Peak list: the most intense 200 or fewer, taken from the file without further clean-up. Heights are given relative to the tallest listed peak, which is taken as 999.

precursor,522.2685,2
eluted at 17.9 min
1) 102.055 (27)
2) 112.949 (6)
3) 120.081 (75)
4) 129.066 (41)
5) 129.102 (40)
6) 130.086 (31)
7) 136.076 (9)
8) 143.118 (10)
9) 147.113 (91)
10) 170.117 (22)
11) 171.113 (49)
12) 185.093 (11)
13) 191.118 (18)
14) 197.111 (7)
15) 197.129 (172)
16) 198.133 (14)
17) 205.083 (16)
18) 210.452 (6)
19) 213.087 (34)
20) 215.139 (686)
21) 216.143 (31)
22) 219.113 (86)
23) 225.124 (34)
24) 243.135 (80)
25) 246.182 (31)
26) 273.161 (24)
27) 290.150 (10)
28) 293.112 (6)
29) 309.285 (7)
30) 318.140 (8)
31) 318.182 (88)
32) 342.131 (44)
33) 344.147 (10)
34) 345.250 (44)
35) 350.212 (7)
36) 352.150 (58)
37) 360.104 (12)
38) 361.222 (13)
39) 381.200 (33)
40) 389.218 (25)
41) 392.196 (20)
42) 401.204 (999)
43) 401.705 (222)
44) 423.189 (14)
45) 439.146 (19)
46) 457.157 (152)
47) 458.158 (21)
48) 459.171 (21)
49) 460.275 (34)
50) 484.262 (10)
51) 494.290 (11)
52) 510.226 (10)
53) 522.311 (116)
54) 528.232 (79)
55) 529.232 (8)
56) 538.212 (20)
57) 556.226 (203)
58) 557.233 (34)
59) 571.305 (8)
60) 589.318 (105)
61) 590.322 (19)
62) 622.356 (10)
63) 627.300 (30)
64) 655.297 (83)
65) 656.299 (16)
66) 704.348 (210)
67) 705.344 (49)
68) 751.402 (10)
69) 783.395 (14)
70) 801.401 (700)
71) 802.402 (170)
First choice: EIPDEDVVK (99%)
PTMs: none; Chemical formula: C45H74N10O18; Calculated mass: 1042.5183 Da; Matched intensity: 78%; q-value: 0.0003; Protein match: Methyl-coenzyme M reductase subunit gamma (mcrG, Q6LWZ6); Position in protein: 33-41; Taxon: Methanococcus maripaludis; Stretches of unproven order: E1-I2
Labelled peaks:
a1: 102.055
y1-18: 129.102
y1-17: 130.086
y1: 147.113
int PD-28: 185.093
int PD: 213.087
a2: 215.139
a2 iso1: 216.143
b2-18: 225.124
b2: 243.135
y2: 246.182
int PDE: 342.131
int EDV: 344.147
y3: 345.250
int DED: 360.104
y7-18^2+: 392.196
y7^2+: 401.204
y7^2+ iso1: 401.705
int PDED: 457.157
int PDED iso1: 458.158
int DEDV: 459.171
y4: 460.275
int PDEDV: 556.226
int PDEDV iso1: 557.233
y5-18: 571.305
y5: 589.318
y5 iso1: 590.322
int PDEDVV: 655.297
int PDEDVV iso1: 656.299
y6: 704.348
y7-18: 783.395
y7: 801.401
y7 iso1: 802.402

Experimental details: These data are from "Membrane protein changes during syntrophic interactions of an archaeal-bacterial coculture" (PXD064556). The study's record names Nitratidesulfovibrio vulgaris str. Hildenborough and Methanococcus maripaludis S2. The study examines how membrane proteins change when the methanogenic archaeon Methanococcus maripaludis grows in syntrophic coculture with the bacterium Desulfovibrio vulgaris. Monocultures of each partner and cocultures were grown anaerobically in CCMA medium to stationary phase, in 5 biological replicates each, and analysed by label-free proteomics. Protease: trypsin. Instrument: Orbitrap Exploris 480; fragmentation: HCD.